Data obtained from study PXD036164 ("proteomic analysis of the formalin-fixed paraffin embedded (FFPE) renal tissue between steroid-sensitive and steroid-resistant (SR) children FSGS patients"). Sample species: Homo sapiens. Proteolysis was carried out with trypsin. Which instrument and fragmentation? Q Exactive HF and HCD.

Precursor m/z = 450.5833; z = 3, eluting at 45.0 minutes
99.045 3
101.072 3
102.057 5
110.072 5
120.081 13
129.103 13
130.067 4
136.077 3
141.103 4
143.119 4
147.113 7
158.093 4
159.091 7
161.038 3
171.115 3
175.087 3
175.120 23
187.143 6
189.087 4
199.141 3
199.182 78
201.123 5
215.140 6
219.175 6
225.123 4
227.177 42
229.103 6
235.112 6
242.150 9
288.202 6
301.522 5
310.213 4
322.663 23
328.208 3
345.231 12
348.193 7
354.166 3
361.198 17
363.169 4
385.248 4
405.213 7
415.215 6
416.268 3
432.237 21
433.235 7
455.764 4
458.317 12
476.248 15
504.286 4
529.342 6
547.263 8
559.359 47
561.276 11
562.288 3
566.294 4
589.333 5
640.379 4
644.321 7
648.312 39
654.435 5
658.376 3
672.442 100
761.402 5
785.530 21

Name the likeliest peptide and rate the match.
* LQYAIISEAWR, probability 99%

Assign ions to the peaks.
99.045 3 unknown
101.072 3 imm Q
102.057 5 imm E
110.072 5 unknown
120.081 13 unknown
129.103 13 unknown
130.067 4 unknown
136.077 3 imm Y
141.103 4 unknown
143.119 4 unknown
147.113 7 unknown
158.093 4 y(1)-NH3
159.091 7 imm W
161.038 3 unknown
171.115 3 unknown
175.087 3 unknown
175.120 23 y(1)
187.143 6 unknown
189.087 4 unknown
199.141 3 unknown
199.182 78 unknown
201.123 5 unknown
215.140 6 unknown
219.175 6 unknown
225.123 4 b(2)-NH3
227.177 42 unknown
229.103 6 unknown
235.112 6 unknown
242.150 9 b(2)
288.202 6 unknown
301.522 5 unknown
310.213 4 unknown
322.663 23 unknown
328.208 3 unknown
345.231 12 unknown
348.193 7 int. YAI
354.166 3 unknown
361.198 17 y(2)
363.169 4 int. QYA
385.248 4 int. AIIS
405.213 7 b(3)
415.215 6 y(3)-NH3
416.268 3 unknown
432.237 21 y(3)
433.235 7 unknown
455.764 4 unknown
458.317 12 unknown
476.248 15 b(4)
504.286 4 unknown
529.342 6 unknown
547.263 8 unknown
559.359 47 unknown
561.276 11 y(4)
562.288 3 unknown
566.294 4 unknown
589.333 5 b(5)
640.379 4 unknown
644.321 7 unknown
648.312 39 y(5)
654.435 5 unknown
658.376 3 unknown
672.442 100 unknown
761.402 5 y(6)
785.530 21 unknown

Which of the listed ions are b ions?
b2, b3, b4 and b5.

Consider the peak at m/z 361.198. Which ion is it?
At m/z 361.198 the ion is y(2), which denotes the last 2 residues (WR), charge 1+.